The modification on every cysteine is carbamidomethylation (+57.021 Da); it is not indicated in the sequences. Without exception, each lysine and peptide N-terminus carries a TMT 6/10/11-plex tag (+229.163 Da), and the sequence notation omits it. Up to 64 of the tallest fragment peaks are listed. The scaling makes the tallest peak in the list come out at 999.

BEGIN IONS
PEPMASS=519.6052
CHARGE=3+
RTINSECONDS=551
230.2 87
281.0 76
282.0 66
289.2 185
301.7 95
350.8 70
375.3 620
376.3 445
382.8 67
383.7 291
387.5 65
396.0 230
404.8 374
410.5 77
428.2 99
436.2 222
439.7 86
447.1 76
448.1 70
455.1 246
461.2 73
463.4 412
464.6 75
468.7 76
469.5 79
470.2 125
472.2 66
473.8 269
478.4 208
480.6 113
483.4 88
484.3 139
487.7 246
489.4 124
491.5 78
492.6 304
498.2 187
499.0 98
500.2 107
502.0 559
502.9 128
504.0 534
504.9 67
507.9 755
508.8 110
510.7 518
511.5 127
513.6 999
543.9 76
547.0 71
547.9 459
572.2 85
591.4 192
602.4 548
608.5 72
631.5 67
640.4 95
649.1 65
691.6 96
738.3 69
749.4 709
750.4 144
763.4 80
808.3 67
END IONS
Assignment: CVIM[Oxidation]CQGSK
Certainty: high
Modified residues: oxidation on M4; Monoisotopic mass: 1555.7926 Da; Error: +0.7 ppm; Matched intensity: 39%; Backbone bonds with an ion: 6 of 8; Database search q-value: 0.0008; Protein: U5 small nuclear ribonucleoprotein 200 kDa helicase (Snrnp200, Q6P4T2); Taxon: Mus musculus; Residues whose order the peaks leave open: C1-V2, Q6-G7
Assigned peaks: 375.3 is b4(2+), 404.8 is y5(2+), 455.1 is b5(2+), 463.4 is y2, 464.6 is y2 13C, 478.4 is y6(2+), 489.4 is b2, 513.6 is p-H2O(3+), 547.9 is b7(2+), 591.4 is b8(2+), 602.4 is b3, 749.4 is b4, 750.4 is b4 13C

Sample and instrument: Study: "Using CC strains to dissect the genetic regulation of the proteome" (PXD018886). The sample comes from Mus musculus. Conditions of this sample: material: liver; strain: Collaborative Cross inbred strains (mixed); mixed: 10 Collaborative Cross mice of both sexes plus pooled reference channel. Proteins were subjected to digestion with trypsin. Spectra from Orbitrap Fusion Lumos, fragmentation method CID. Expect fragment mass errors of up to 0.5 m/z.